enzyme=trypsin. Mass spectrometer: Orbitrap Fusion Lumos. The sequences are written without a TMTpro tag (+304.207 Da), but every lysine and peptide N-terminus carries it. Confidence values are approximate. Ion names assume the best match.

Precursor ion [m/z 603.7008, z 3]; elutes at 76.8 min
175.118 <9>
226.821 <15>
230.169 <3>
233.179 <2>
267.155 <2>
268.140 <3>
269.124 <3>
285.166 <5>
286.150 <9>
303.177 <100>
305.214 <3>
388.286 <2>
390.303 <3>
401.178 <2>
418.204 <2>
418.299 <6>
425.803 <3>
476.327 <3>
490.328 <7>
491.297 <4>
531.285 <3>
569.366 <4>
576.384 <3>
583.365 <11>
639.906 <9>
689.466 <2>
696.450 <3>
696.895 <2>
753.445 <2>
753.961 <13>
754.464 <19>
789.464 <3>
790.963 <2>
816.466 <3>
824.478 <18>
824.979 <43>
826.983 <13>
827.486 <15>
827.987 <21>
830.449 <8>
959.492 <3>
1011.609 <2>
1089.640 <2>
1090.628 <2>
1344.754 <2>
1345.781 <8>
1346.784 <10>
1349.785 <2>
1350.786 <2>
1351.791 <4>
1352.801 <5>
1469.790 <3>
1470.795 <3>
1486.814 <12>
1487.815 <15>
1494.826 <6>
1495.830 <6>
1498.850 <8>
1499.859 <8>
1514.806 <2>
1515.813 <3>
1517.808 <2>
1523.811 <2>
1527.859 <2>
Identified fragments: {"175.118": "y1", "285.166": "y2-H2O", "286.150": "y2-NH3", "303.177": "y2", "305.214": "whole tag", "390.303": "a1", "401.178": "y3-NH3", "418.204": "y3", "418.299": "b1", "425.803": "b2++", "490.328": "b3++", "531.285": "y4", "583.365": "b4++", "639.906": "b5++", "696.450": "b6++", "753.961": "b7++", "754.464": "b7++ iso1", "830.449": "y6", "959.492": "y7"}
Peptide: IKEWILDQR, probability 99%
Formula: C71[13C]14H139N17[15N]4O21
Calculated monoisotopic mass: 1808.0805 Da
Mass error: +0.0 ppm
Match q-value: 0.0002
Precursor neutral mass: 1808.081 Da
Residues the ladder does not order: none